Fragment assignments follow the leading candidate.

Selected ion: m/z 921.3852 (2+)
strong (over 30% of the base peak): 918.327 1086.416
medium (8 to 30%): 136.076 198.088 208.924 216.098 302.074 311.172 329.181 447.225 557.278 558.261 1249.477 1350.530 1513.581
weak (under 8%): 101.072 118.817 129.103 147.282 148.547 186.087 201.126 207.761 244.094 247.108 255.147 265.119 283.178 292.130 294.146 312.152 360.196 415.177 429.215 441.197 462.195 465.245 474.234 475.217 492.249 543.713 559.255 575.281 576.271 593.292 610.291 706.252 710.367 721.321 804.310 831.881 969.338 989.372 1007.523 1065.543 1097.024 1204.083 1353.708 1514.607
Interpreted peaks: 255.147 = y2 +HV; 415.177 = y3 +C[+57.0215]; 706.252 = y5 +C[+57.0215]M; 918.327 = y7 +PD; 989.372 = y8 +A; 1086.416 = y9 +P; 543.713 = y9++; 1249.477 = y10 +Y; 1350.530 = y11 +T; 1513.581 = y12 +Y; 216.098 = b2 +QS; 329.181 = b3 +I; 492.249 = b4 +Y; 593.292 = b5 +T; 198.088 = b2-H2O; 311.172 = b3-H2O; 312.152 = b3-NH3; 474.234 = b4-H2O; 475.217 = b4-NH3; 575.281 = b5-H2O; 576.271 = b5-NH3; 101.072 = a1; 247.108 = internal YT-H2O; 265.119 = internal YT; 429.215 = internal YPAP; 136.076 = imm Y
Putative peptide: QSIYTYPAPDC[+57.0215]MC[+57.0215]HV (0.99)
Modifications: carbamidomethylation on C11 and carbamidomethylation on C13; Precursor error: -1.3 ppm; Explained intensity: 66%; Bonds covered: 10 of 14; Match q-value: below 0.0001; Observed mass: 1840.756 Da

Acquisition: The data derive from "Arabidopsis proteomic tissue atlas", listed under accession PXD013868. Sample: Arabidopsis thaliana. Conditions of this sample: strain: Columbia-0; genotype: wild type. Digestion: trypsin. Instrument = Q Exactive HF; fragmentation = HCD.